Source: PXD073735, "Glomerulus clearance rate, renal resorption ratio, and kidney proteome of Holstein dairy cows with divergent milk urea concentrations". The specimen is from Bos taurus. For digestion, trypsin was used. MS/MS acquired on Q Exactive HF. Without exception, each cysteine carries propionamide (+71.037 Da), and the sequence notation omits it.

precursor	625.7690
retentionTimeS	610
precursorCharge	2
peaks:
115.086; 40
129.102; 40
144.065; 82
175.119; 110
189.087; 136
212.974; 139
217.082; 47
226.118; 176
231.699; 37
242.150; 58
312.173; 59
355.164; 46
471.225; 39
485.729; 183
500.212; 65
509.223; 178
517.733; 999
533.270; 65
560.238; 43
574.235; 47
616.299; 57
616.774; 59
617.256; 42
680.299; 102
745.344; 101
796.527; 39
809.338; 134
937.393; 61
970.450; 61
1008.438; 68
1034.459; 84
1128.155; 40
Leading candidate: DTPQEM[Oxidation]EQTR
Assignment confidence: 0.99
Other contenders: none
Mods: oxidation on M6; Elemental formula: C48H79N15O22S; Calculated mass: 1249.5245 Da; Error: -0.8 ppm; Matched intensity: 73%; Bond coverage: 6 of 9; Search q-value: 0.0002; Protein match: Cullin-2 (CUL2, Q08DE9); Protein positions: 660-669; Organism: Bos taurus; Precursor neutral mass: 1249.523 Da; Order not fixed by the main ion series: D1-T2, E7-T9
Peak assignments:
175.119,y1
189.087,a2
217.082,b2
226.118,PQ internal
355.164,PQE internal
485.729,y8-CH4SO++
509.223,y8-NH3++
517.733,y8++
533.270,y4
616.774,prec-H2O++
617.256,prec-NH3++
680.299,y5
745.344,y6-CH4SO
809.338,y6
937.393,y7
1034.459,y8